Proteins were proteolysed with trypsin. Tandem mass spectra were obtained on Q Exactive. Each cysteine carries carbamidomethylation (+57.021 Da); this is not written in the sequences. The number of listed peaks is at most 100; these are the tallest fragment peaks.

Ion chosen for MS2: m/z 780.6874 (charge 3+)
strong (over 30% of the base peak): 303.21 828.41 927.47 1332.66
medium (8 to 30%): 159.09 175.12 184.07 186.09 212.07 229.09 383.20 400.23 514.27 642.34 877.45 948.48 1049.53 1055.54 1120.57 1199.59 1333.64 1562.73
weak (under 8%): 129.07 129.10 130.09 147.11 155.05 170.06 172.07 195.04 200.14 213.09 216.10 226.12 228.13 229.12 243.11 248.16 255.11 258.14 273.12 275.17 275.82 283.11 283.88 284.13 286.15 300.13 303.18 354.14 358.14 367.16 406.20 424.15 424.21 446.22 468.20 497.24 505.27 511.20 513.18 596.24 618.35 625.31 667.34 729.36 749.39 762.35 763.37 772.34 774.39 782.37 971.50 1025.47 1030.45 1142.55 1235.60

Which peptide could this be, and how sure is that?
GNDGGQGQGQNQGSQVWQNPQR [high]

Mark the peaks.
b2-NH3 = 155.05, immonium W = 159.09, b2 = 172.07, y1 = 175.12, int. GQ = 186.09, int. QV-CO = 200.14, int. SQ = 216.10, int. PQ = 226.12, int. QV = 228.13, int. QN = 243.11, int. QGS-H2O = 255.11, int. QGS = 273.12, y2-NH3 = 286.15, int. GQN = 300.13, y2 = 303.18, y3-NH3 = 383.20, y3 = 400.23, y4-NH3 = 497.24, b6-H2O = 511.20, y4 = 514.27, y5-NH3 = 625.31, y5 = 642.34, y6 = 828.41, y7 = 927.47, y8 = 1055.54, y9 = 1142.55, y10 = 1199.59

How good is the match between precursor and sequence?
The m/z calculates to 780.6869, so the error is +0.7 ppm.